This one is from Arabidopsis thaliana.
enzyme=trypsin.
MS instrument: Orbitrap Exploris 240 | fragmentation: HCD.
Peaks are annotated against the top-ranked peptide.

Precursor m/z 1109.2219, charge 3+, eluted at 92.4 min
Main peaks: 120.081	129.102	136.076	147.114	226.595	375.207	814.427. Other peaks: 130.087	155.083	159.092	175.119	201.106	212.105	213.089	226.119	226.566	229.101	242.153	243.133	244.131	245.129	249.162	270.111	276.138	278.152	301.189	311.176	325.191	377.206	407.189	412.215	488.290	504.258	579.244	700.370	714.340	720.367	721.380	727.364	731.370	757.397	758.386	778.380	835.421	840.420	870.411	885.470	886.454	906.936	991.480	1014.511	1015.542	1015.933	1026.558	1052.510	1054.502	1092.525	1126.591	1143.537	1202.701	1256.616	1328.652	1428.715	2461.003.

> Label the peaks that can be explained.
147.114: y(1) +K | 278.152: y(2) +M | 375.207: y(3) +P | 488.290: y(4) +I | 700.370: y(6) +PD | 757.397: y(7) +G | 814.427: y(8) +G | 1014.511: y(10) +EA | 1143.537: y(11) +E | 1256.616: y(12) +I | 1428.715: y(14) +TA | 244.131: b(2) +DK | 407.189: b(3) +Y | 731.370: b(6) +PNI | 1052.510: b(9) +SYA | 714.340: b(12)++ +DLF | 778.380: b(13)++ +Q | 129.102: y(1)-H2O | 130.087: y(1)-NH3 | 226.119: b(2)-H2O | 991.480: b(18)-NH3++ | 155.083: internal-GP | 201.106: internal-PM-CO | 212.105: internal-PN | 213.089: internal-PD | 229.101: internal-PM | 242.153: internal-QL | 243.133: internal-IE | 270.111: internal-GPD | 325.191: internal-PNI | 120.081: Imm-F | 136.076: Imm-Y

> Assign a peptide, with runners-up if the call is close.
DKYPNISYADLFQLASATAIEEAGGPDIPMK (99%)

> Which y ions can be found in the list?
y1, y2, y3, y4, y6, y7, y8, y10, y11, y12 and y14.

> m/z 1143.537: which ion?
The peak at m/z 1143.537 is y(11): the last 11 residues (EEAGGPDIPMK), charge 1+.

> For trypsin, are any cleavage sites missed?
It contains 1, located after K2.

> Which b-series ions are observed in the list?
b2, b3, b6, b9, b12 and b13.